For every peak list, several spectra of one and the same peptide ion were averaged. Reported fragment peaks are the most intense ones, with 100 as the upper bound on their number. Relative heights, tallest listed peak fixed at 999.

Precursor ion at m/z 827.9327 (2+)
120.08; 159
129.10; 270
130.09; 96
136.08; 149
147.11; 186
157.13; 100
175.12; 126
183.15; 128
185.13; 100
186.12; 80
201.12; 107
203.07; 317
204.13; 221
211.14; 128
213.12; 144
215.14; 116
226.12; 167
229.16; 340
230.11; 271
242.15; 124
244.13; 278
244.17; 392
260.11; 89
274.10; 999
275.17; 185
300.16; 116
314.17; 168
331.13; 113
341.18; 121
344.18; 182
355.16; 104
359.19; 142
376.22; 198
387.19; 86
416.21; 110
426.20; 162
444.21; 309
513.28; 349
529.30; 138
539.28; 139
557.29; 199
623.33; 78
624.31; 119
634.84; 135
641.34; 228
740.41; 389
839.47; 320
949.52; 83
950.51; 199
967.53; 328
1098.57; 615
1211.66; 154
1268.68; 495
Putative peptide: SDALGLMQVVQHTAGK
Match probability: 0.99
Modifications: none; Chemical formula: C70H119N21O23S; Protein match: Membrane-bound lytic murein transglycosylase C (mltC, P0C066); Residues whose order the peaks leave open: S1-D2
Labelled peaks: 129.10 [y1-H2O], 130.09 [y1-NH3], 147.11 [y1], 157.13 [AL-CO internal], 185.13 [AL internal], 186.12 [y2-H2O], 203.07 [b2], 204.13 [y2], 230.11 [TAG internal], 242.15 [ALG internal], 260.11 [MQ internal], 274.10 [b3], 275.17 [y3], 300.16 [DAL internal], 359.19 [y4-NH3], 376.22 [y4], 387.19 [b4], 416.21 [a5], 426.20 [b5-H2O], 444.21 [b5], 513.28 [y5], 529.30 [a6], 539.28 [b6-H2O], 557.29 [b6], 623.33 [y6-H2O], 624.31 [y6-NH3], 634.84 [y12²⁺], 641.34 [y6], 740.41 [y7], 839.47 [y8], 949.52 [y9-H2O], 950.51 [y9-NH3], 967.53 [y9], 1098.57 [y10], 1211.66 [y11], 1268.68 [y12]

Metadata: Sample origin: Escherichia coli. Method used for fragmentation: HCD.